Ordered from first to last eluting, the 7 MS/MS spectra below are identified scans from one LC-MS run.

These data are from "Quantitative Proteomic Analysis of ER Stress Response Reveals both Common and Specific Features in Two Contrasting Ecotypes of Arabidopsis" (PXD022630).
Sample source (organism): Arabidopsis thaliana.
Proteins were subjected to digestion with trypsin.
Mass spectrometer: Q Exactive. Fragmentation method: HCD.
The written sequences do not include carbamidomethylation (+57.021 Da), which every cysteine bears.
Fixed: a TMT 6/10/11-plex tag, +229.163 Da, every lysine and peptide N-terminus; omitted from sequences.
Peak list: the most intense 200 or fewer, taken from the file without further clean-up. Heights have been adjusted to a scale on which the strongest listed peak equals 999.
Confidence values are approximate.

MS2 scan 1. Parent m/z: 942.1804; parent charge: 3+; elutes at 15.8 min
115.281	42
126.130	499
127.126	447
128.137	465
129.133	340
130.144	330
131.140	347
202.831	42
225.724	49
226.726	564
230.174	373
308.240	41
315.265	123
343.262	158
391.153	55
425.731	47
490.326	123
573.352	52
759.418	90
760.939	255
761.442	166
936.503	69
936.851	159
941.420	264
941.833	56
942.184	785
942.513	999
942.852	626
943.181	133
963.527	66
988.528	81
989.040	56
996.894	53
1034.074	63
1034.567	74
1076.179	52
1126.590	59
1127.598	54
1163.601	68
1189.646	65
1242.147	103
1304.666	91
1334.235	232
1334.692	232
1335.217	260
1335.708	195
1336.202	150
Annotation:
126.13  tag reporter
127.13  tag reporter
128.14  tag reporter
129.13  tag reporter
130.14  tag reporter
131.14  tag reporter
230.17  tag ion
315.27  a1+
343.26  b1+
490.33  y3+
573.35  b3+
759.42  b5+
760.94  y11++
761.44  y11++ M+1
936.50  parent-NH3+++
936.85  parent-NH3+++ M+1
942.18  parent+++
942.51  parent+++ M+1
942.85  parent+++ M+2
943.18  parent+++ M+3
963.53  y8+
988.53  b14++
989.04  b14++ M+1
1126.59  y18++
1163.60  y10+
1189.65  b9+
1304.67  b10+
Top candidate: ITEGESITEDKEANSSNAGGK 90%
Formula: C109[13C]12H201N28[15N]3O45
Cleavages seen: 9 of 20
Precursor neutral mass: 2823.519 Da
Order not fixed by the main ion series: T2-E3, G4-E5, S6-E9, E12-A13, S15-A18, G19-K21

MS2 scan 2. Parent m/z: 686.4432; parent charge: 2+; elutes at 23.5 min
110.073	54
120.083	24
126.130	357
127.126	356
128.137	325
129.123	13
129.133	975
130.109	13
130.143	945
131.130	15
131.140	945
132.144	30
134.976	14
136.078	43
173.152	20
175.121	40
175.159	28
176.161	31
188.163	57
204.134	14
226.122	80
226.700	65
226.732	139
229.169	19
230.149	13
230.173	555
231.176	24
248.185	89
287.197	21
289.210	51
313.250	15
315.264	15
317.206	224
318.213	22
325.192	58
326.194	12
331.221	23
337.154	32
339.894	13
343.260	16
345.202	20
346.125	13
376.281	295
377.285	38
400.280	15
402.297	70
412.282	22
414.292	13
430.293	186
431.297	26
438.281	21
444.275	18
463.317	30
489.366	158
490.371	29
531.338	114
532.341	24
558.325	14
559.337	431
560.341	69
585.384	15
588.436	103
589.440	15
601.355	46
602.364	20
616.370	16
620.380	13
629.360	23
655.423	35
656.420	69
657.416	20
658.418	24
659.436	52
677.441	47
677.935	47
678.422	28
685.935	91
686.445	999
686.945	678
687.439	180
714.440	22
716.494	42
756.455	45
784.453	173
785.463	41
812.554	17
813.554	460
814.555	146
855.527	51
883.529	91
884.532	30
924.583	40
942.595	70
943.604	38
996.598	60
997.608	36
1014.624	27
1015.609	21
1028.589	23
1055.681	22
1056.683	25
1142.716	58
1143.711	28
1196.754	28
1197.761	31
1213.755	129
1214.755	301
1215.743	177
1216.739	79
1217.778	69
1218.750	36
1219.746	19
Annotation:
126.13  tag reporter
127.13  tag reporter
128.14  tag reporter
129.13  tag reporter
130.14  tag reporter
131.14  tag reporter
132.14  tag reporter M+1
226.12  PQ internal
230.17  tag ion
231.18  tag ion M+1
289.21  a1+
317.21  b1+
318.21  b1+ M+1
325.19  PQV internal
326.19  PQV internal M+1
376.28  y1+
377.29  y1+ M+1
402.30  a2+
412.28  b2-H2O+
430.29  b2+
431.30  b2+ M+1
438.28  PQVL internal
489.37  y2+
490.37  y2+ M+1
531.34  a3+
532.34  a3+ M+1
559.34  b3+
560.34  b3+ M+1
588.44  y3+
589.44  y3+ M+1
677.44  parent-H2O++
677.94  parent-NH3++
686.45  parent++
686.95  parent++ M+1
687.44  parent++ M+2
716.49  y4+
756.46  a5+
784.45  b5+
785.46  b5+ M+1
813.55  y5+
814.56  y5+ M+1
855.53  a6+
883.53  b6+
884.53  b6+ M+1
924.58  y6-H2O+
942.60  y6+
943.60  y6+ M+1
996.60  b7+
997.61  b7+ M+1
1055.68  y7+
1056.68  y7+ M+1
Top candidate: SIEPQVLK 99%
Formula: C57[13C]8H112N12[15N]2O17
Cleavages seen: 7 of 7
Precursor neutral mass: 1370.872 Da
Order not fixed by the main ion series: none

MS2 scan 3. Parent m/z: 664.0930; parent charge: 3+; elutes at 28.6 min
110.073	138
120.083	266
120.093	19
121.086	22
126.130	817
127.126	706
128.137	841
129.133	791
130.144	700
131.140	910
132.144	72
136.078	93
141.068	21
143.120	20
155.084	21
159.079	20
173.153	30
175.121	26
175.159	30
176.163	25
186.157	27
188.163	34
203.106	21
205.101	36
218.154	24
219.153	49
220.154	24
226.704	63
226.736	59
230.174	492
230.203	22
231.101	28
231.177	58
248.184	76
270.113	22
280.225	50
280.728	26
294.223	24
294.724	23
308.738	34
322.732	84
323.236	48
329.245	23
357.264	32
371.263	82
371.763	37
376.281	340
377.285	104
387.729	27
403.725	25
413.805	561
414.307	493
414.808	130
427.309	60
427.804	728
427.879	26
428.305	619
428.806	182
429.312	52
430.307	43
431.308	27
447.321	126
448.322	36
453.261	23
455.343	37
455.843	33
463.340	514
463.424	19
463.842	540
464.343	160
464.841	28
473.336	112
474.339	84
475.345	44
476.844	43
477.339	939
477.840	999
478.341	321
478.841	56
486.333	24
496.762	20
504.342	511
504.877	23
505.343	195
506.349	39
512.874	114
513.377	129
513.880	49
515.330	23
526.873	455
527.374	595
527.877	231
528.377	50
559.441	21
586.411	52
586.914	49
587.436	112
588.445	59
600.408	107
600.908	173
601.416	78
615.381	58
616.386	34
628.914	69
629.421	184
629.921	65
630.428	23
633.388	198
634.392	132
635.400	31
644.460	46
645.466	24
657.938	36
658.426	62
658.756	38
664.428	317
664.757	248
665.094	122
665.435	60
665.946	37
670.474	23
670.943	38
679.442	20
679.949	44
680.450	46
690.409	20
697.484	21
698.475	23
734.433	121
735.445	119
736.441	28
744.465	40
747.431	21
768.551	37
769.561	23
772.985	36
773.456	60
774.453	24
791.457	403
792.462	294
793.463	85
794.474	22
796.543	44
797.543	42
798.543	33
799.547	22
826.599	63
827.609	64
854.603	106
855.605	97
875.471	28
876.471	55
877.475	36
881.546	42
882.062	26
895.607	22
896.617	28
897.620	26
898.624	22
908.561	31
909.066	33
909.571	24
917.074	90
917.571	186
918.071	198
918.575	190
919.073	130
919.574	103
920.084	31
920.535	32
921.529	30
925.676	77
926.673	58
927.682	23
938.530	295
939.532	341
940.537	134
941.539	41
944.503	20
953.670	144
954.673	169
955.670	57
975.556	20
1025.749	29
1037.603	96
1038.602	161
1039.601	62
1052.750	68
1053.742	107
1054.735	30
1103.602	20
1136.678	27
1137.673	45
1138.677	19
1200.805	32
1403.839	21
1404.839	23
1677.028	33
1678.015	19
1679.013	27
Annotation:
120.08  F immonium
121.09  F immonium M+1
126.13  tag reporter
127.13  tag reporter
128.14  tag reporter
129.13  tag reporter
130.14  tag reporter
131.14  tag reporter
132.14  tag reporter M+1
141.07  GT-H2O internal
155.08  GP internal
159.08  GT internal
203.11  TE-CO internal
205.10  FG internal
230.17  tag ion
231.10  TE internal
231.18  tag ion M+1
294.22  b1++
322.73  b2++
323.24  b2++ M+1
371.26  b3++
371.76  b3++ M+1
376.28  y1+
377.29  y1+ M+1
427.80  b4++
428.31  b4++ M+1
428.81  b4++ M+2
429.31  y2-H2O+
447.32  y2+
448.32  y2+ M+1
477.34  b5++
477.84  b5++ M+1
478.34  b5++ M+2
478.84  b5++ M+3
486.33  y3-H2O+
504.34  y3+
505.34  y3+ M+1
506.35  y3+ M+2
526.87  b6++
527.37  b6++ M+1
527.88  b6++ M+2
528.38  b6++ M+3
559.44  a1+
587.44  b1+
588.45  b1+ M+1
600.41  b7++
615.38  y4-H2O+
616.39  y4-H2O+ M+1
628.91  b8++
633.39  y4+
634.39  y4+ M+1
635.40  y4+ M+2
644.46  b2+
645.47  b2+ M+1
679.44  b9++
734.43  y5+
735.45  b10-NH3++
773.46  y6-H2O+
774.45  y6-H2O+ M+1
791.46  y6+
792.46  y6+ M+1
793.46  y6+ M+2
794.47  y6+ M+3
826.60  a4+
827.61  a4+ M+1
854.60  b4+
855.61  b4+ M+1
925.68  a5+
926.67  a5+ M+1
927.68  a5+ M+2
938.53  y7+
939.53  y7+ M+1
940.54  y7+ M+2
941.54  y7+ M+3
953.67  b5+
954.67  b5+ M+1
955.67  b5+ M+2
1037.60  y8+
1052.75  b6+
1136.68  y9+
1403.84  y12+
1404.84  y12+ M+1
Top candidate: KGPLVVFGTEGAK 99%
Formula: C84[13C]12H159N18[15N]3O23
Cleavages seen: 12 of 12
Precursor neutral mass: 1989.257 Da
Order not fixed by the main ion series: none

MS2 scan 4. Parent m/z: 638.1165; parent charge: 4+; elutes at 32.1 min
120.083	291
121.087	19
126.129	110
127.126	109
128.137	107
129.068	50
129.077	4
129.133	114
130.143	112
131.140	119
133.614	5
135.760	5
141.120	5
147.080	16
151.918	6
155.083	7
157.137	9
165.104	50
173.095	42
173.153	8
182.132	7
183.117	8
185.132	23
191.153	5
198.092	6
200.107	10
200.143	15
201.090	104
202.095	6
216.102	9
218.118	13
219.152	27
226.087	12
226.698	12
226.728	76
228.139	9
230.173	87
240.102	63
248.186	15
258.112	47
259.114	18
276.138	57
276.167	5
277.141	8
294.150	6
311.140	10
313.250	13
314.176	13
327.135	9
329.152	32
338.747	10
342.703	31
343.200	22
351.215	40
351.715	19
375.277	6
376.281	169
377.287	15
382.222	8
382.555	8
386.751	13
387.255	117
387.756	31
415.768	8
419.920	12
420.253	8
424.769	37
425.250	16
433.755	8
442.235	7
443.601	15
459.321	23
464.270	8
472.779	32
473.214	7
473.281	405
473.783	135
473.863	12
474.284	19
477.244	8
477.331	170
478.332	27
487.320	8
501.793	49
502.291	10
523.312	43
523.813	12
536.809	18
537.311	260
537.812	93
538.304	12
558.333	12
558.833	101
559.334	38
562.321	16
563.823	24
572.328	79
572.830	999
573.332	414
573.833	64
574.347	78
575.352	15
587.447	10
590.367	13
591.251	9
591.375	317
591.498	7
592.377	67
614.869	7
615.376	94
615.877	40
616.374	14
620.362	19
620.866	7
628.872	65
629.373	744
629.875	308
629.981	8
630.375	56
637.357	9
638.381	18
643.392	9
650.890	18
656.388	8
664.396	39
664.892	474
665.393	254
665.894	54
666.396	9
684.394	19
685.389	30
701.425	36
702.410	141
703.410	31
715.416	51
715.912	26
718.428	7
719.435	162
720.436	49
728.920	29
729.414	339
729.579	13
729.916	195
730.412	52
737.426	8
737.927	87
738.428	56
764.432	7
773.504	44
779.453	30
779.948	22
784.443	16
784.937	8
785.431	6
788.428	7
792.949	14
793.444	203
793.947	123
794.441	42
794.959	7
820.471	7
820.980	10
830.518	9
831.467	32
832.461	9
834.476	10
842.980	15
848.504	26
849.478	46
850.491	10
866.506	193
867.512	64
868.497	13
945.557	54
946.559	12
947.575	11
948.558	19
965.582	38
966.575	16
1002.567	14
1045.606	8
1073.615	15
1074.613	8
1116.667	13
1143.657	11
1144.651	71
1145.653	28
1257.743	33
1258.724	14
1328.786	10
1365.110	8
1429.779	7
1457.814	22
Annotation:
120.08  F immonium
121.09  F immonium M+1
126.13  tag reporter
127.13  tag reporter
128.14  tag reporter
129.13  tag reporter
130.14  tag reporter
131.14  tag reporter
200.11  GAA internal
230.17  tag ion
311.14  AEQ-H2O internal
314.18  IAE internal
329.15  AEQ internal
351.22  y4-H2O++
351.72  y4-H2O++ M+1
376.28  y1+
377.29  y1+ M+1
387.26  b3++
387.76  b3++ M+1
415.77  b4++
425.25  y5-NH3++
433.76  y5++
442.24  IAEQ internal
459.32  y2-H2O+
464.27  b5-NH3++
472.78  b5++
477.33  y2+
478.33  y2+ M+1
536.81  b7++
563.82  b8-NH3++
572.33  b8++
574.35  y3-NH3+
575.35  y3-NH3+ M+1
591.38  y3+
592.38  y3+ M+1
620.36  b9-NH3++
620.87  b9-NH3++ M+1
628.87  b9++
664.40  b10++
701.43  y4-H2O+
702.41  y4-NH3+
703.41  y4-NH3+ M+1
719.44  y4+
720.44  y4+ M+1
728.92  b11++
773.50  b3+
784.44  b12-NH3++
784.94  b12-NH3++ M+1
785.43  b12-NH3++ M+2
792.95  b12++
830.52  b4+
848.50  y5-H2O+
849.48  y5-NH3+
850.49  parent+++
866.51  y5+
867.51  y5+ M+1
947.58  y6-H2O+
948.56  y6-NH3+
965.58  y6+
966.58  y6+ M+1
1143.66  b8+
Top candidate: KADGNGAAIAEQVFQNTK 99%
Formula: C103[13C]12H188N27[15N]3O34
Cleavages seen: 14 of 17
Taxon: Arabidopsis thaliana
Precursor neutral mass: 2548.437 Da
Order not fixed by the main ion series: K1-D3, G6-A7

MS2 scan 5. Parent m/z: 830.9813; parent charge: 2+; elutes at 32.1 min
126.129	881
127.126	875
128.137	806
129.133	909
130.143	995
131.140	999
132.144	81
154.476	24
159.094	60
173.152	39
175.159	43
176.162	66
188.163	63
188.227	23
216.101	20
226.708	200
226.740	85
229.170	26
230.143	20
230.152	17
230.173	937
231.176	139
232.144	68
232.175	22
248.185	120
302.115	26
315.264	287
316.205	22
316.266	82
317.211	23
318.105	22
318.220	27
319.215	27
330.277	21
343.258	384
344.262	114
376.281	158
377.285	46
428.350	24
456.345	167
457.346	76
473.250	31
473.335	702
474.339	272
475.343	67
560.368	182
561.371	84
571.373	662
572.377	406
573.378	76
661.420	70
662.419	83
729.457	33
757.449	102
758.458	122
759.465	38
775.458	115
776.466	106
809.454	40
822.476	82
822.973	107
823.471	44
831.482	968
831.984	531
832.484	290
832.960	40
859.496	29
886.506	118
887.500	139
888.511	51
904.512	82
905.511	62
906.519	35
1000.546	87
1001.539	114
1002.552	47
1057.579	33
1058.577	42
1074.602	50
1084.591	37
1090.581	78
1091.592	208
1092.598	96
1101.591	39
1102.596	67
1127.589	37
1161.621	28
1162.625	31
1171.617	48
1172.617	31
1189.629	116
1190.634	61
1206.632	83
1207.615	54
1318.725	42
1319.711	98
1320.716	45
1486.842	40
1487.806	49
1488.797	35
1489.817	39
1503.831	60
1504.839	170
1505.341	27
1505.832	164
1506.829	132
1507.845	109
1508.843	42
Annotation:
126.13  tag reporter
127.13  tag reporter
128.14  tag reporter
129.13  tag reporter
130.14  tag reporter
131.14  tag reporter
132.14  tag reporter M+1
159.09  W immonium
216.10  NT internal
230.17  tag ion
231.18  tag ion M+1
302.12  DW internal
315.26  a1+
316.27  a1+ M+1
343.26  b1+
344.26  b1+ M+1
376.28  y1+
377.29  y1+ M+1
428.35  a2+
456.35  b2+
457.35  b2+ M+1
473.34  y2+
474.34  y2+ M+1
475.34  y2+ M+2
560.37  y3+
561.37  y3+ M+1
571.37  b3+
572.38  b3+ M+1
573.38  b3+ M+2
661.42  y4+
729.46  a4+
757.45  b4+
775.46  y5+
776.47  y5+ M+1
822.48  parent-NH3++
822.97  parent-NH3++ M+1
823.47  parent-NH3++ M+2
886.51  b5+
904.51  y6+
905.51  y6+ M+1
906.52  y6+ M+2
1000.55  b6+
1090.58  y7+
1101.59  b7+
1171.62  b8-NH3+
1172.62  b8-NH3+ M+1
Top candidate: ILDWENTSPK 99%
Formula: C70[13C]8H123N15[15N]2O22
Cleavages seen: 9 of 9
Taxon: Arabidopsis thaliana
Precursor neutral mass: 1659.948 Da
Order not fixed by the main ion series: none

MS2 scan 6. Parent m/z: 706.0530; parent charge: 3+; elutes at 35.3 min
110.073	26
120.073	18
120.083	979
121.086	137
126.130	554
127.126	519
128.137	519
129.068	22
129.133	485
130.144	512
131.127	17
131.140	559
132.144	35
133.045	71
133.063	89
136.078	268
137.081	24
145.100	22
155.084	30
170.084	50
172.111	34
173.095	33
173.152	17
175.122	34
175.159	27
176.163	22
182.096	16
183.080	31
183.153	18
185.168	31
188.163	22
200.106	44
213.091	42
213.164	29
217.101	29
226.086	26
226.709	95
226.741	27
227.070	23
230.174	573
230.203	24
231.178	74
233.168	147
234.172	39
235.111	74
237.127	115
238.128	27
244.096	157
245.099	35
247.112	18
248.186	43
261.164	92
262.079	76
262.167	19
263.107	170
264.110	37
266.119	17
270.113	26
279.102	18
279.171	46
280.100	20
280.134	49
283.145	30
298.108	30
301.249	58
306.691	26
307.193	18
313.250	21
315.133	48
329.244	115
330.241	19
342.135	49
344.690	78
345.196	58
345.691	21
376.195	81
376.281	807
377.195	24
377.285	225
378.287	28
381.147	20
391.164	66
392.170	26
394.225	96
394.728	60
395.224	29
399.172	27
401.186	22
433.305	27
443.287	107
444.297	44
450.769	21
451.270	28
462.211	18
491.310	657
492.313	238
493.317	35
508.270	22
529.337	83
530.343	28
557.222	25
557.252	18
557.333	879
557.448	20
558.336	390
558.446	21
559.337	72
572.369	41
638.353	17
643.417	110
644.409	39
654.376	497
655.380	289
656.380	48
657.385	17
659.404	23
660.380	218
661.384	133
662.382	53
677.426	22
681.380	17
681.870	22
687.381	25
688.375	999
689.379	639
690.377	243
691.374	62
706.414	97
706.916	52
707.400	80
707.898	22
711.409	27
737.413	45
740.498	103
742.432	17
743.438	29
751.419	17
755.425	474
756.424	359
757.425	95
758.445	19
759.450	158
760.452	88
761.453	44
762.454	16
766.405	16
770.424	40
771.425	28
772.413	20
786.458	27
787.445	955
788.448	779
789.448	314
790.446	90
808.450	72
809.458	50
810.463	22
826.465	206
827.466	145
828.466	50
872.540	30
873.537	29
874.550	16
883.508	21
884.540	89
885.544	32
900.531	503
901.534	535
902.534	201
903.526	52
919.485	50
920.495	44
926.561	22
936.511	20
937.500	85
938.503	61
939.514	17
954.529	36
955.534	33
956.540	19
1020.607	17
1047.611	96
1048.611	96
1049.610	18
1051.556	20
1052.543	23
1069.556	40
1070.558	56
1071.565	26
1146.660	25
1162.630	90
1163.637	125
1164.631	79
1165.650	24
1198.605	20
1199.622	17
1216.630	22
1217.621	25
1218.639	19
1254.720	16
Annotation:
120.08  F immonium
121.09  F immonium M+1
126.13  tag reporter
127.13  tag reporter
128.14  tag reporter
129.13  tag reporter
130.14  tag reporter
131.14  tag reporter
132.14  tag reporter M+1
136.08  Y immonium
137.08  Y immonium M+1
145.10  AT-CO internal
155.08  AT-H2O internal
172.11  QA-CO internal
173.10  AT internal
185.17  VL-CO internal
200.11  QA internal
213.16  VL internal
230.17  tag ion
231.18  tag ion M+1
233.17  LF-CO internal
234.17  LF-CO internal M+1
235.11  FD-CO internal
244.10  DQ internal
245.10  DQ internal M+1
261.16  LF internal
262.17  LF internal M+1
263.11  FD internal
264.11  FD internal M+1
279.10  YD internal
301.25  a1+
315.13  DQA internal
329.24  b1+
330.24  b1+ M+1
376.20  LFD internal
376.28  y1+
377.20  LFD internal M+1
377.29  y1+ M+1
378.29  y1+ M+2
391.16  FDQ internal
392.17  FDQ internal M+1
443.29  b2+
444.30  b2+ M+1
462.21  FDQA internal
491.31  y2+
492.31  y2+ M+1
493.32  y2+ M+2
529.34  a3+
530.34  a3+ M+1
557.33  b3+
558.34  b3+ M+1
559.34  b3+ M+2
654.38  y3+
655.38  y3+ M+1
656.38  y3+ M+2
657.39  y3+ M+3
660.38  a4+
661.38  a4+ M+1
662.38  a4+ M+2
688.38  b4+
689.38  b4+ M+1
690.38  b4+ M+2
691.37  b4+ M+3
737.41  y4-H2O+
755.43  y4+
756.42  y4+ M+1
757.43  y4+ M+2
759.45  a5+
760.45  a5+ M+1
761.45  a5+ M+2
762.45  a5+ M+3
770.42  b5-NH3+
771.43  b5-NH3+ M+1
787.45  b5+
788.45  b5+ M+1
789.45  b5+ M+2
790.45  b5+ M+3
808.45  y5-H2O+
809.46  y5-H2O+ M+1
810.46  y5-H2O+ M+2
826.47  y5+
827.47  y5+ M+1
828.47  y5+ M+2
872.54  a6+
873.54  a6+ M+1
874.55  a6+ M+2
883.51  b6-NH3+
900.53  b6+
901.53  b6+ M+1
902.53  b6+ M+2
903.53  b6+ M+3
936.51  y6-H2O+
937.50  y6-NH3+
938.50  y6-NH3+ M+1
939.51  y6-NH3+ M+2
954.53  y6+
955.53  y6+ M+1
956.54  y6+ M+2
1047.61  b7+
1048.61  b7+ M+1
1049.61  b7+ M+2
1069.56  y7+
1162.63  b8+
1163.64  b8+ M+1
1164.63  b8+ M+2
1165.65  b8+ M+3
1198.61  y8-H2O+
1199.62  y8-H2O+ M+1
1216.63  y8+
1217.62  y8+ M+1
1218.64  y8+ M+2
Top candidate: VNNMVLFDQATYDK 99%
Formula: C89[13C]8H152N20[15N]2O28S
Cleavages seen: 13 of 13
Precursor neutral mass: 2115.137 Da
Order not fixed by the main ion series: none

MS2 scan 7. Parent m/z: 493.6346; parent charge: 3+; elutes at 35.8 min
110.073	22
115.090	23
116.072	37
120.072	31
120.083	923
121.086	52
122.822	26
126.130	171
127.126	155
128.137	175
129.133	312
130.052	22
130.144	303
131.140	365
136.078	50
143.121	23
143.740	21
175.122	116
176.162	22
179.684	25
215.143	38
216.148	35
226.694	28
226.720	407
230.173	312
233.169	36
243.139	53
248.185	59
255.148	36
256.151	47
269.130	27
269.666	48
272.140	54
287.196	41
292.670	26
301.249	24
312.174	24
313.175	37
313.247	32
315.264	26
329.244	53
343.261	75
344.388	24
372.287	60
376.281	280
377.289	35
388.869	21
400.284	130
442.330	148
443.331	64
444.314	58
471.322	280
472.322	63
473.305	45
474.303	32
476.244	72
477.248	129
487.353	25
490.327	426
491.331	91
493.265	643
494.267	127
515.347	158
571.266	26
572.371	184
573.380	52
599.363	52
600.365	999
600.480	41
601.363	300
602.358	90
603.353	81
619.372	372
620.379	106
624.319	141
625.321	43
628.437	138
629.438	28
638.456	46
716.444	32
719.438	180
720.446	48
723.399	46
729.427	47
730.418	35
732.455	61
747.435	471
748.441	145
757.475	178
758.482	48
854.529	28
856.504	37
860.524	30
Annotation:
120.08  F immonium
121.09  F immonium M+1
126.13  tag reporter
127.13  tag reporter
128.14  tag reporter
129.13  tag reporter
130.14  tag reporter
131.14  tag reporter
215.14  LE-CO internal
230.17  tag ion
243.14  LE internal
287.20  b1+
372.29  a2+
376.28  y1+
377.29  y1+ M+1
400.28  b2+
471.32  b3+
472.32  y2-H2O+
473.31  y2-NH3+
490.33  y2+
491.33  y2+ M+1
572.37  a4+
573.38  a4+ M+1
600.37  b4+
601.36  y3-H2O+
602.36  y3-H2O+ M+1
619.37  y3+
620.38  y3+ M+1
719.44  a5+
720.45  a5+ M+1
729.43  b5-H2O+
730.42  b5-H2O+ M+1
732.46  y4+
747.44  b5+
748.44  b5+ M+1
860.52  b6+
Top candidate: GLAEFLENK 99%
Formula: C62[13C]8H113N13[15N]2O19
Cleavages seen: 8 of 8
Precursor neutral mass: 1477.882 Da
Order not fixed by the main ion series: none